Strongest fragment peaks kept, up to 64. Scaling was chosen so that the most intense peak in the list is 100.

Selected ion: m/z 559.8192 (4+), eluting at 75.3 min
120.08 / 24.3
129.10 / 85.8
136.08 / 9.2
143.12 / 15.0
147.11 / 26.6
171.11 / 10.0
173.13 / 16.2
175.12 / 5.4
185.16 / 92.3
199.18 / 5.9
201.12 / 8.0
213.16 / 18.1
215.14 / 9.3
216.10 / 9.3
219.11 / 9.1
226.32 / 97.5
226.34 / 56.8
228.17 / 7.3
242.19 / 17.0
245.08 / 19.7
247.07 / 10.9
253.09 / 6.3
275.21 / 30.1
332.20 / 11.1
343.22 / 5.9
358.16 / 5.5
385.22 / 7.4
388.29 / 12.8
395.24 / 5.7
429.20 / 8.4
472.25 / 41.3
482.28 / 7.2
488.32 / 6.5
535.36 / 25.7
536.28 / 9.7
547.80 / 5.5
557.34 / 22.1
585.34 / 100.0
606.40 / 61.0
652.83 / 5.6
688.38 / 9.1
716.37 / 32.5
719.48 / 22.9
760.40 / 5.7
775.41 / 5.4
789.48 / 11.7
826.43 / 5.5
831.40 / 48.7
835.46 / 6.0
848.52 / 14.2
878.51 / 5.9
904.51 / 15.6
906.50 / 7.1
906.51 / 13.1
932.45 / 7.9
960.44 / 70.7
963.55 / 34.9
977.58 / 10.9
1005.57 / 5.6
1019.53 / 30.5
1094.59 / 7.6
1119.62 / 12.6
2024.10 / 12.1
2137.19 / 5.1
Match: VIGIDHIKELVDDSITNVKK
Estimated confidence: 90%
Other possibilities: n/a
Mods: none
Mass error: +0.1 ppm
Cleavages seen: 9 of 19
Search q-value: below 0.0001
Source protein: Protein-L-isoaspartate(D-aspartate) O-methyltransferase (Pcmt1, P22062)
Position in protein: 106-125
Species: Rattus norvegicus
Precursor neutral mass: 2235.248 Da
Explained peaks: 185.16 a2, 129.10 y1-H2O, 1019.53 y9, 275.21 y2, 147.11 y1, 213.16 b2, 242.19 a3, 904.51 y8, 2024.10 y18, 789.48 y7, 977.58 a9, 488.32 y4, 395.24 y7^2, 1005.57 b9, 2137.19 y19

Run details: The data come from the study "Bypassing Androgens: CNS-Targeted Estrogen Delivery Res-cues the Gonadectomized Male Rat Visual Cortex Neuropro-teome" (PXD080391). The specimen is from Rattus norvegicus. Experimental condition: strain: Brown Norway; material: visual cortex. Enzyme: trypsin. The mass spectrometer used for acquisition was Orbitrap Exploris 480.